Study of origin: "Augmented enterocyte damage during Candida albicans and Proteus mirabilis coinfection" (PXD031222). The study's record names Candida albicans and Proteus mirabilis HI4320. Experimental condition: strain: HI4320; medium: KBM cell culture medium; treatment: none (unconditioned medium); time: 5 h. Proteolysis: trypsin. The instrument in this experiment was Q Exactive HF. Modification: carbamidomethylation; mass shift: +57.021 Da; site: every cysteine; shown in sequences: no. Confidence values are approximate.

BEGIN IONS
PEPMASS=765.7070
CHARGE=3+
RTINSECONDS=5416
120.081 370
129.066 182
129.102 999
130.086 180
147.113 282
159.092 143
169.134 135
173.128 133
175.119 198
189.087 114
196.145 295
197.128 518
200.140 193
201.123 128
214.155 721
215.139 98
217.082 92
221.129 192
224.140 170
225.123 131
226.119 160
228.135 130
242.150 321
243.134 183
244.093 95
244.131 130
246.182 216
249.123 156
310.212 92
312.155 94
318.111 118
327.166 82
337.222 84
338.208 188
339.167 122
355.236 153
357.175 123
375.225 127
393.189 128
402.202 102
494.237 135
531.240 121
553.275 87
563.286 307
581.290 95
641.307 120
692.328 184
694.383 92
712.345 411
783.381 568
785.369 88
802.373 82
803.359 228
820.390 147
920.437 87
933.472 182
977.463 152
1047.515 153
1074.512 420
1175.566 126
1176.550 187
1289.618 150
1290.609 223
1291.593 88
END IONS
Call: TDKGEITFLDTPGHAAFTSMR [firm]
Mods: none
Molecular formula: C100H155N27O33S
Theoretical neutral mass: 2294.1001 Da
Explained intensity: 27%
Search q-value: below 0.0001
Taxon: Proteus mirabilis
Neutral mass: 2294.099 Da
Annotated peaks: 175.119 (y1+) | 393.189 (y3+) | 494.237 (y4+) | 641.307 (y5+) | 712.345 (y6+) | 783.381 (y7+) | 920.437 (y8+) | 977.463 (y9+) | 1074.512 (y10+) | 1175.566 (y11+) | 217.082 (b2+) | 402.202 (b4+) | 531.240 (b5+) | 312.155 (y5-H2O++) | 327.166 (b3-H2O+) | 189.087 (a2+) | 120.081 (F immonium)